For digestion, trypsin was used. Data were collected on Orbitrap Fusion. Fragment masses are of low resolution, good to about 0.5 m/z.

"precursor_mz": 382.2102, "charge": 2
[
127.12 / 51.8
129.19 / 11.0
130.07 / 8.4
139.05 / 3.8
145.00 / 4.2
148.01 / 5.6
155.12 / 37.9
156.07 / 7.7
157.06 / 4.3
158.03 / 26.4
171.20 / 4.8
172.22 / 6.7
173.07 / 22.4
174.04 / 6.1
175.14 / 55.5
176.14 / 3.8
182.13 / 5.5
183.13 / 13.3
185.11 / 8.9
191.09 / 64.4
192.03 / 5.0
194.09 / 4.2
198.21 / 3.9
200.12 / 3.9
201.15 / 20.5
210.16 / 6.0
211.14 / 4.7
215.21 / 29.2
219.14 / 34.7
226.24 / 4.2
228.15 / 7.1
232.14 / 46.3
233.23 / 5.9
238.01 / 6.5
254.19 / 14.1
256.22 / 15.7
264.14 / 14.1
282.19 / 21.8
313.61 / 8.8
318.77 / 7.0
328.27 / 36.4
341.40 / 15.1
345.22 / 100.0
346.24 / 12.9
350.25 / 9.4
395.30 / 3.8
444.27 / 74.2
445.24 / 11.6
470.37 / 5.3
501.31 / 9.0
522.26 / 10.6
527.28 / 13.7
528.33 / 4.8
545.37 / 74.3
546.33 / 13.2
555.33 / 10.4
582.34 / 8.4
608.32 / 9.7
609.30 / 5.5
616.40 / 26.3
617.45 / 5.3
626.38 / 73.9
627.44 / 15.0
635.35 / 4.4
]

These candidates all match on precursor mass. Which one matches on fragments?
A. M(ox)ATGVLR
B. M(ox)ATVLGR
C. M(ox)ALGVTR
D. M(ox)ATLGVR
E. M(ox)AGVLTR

The answer is B, M(ox)ATVLGR. Counting the matched b and y ions gives 5 for A, 7 for B, 4 for C, 5 for D and 4 for E.

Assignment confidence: 0.99
Assignments: y1 = 175.14, a2 = 191.09, b2-H2O = 201.15, b2 = 219.14, y2 = 232.14, y3 = 345.22, y4 = 444.27, y4 13C = 445.24, y5 = 545.37, y5 13C = 546.33, y6 = 616.40, y6 13C = 617.45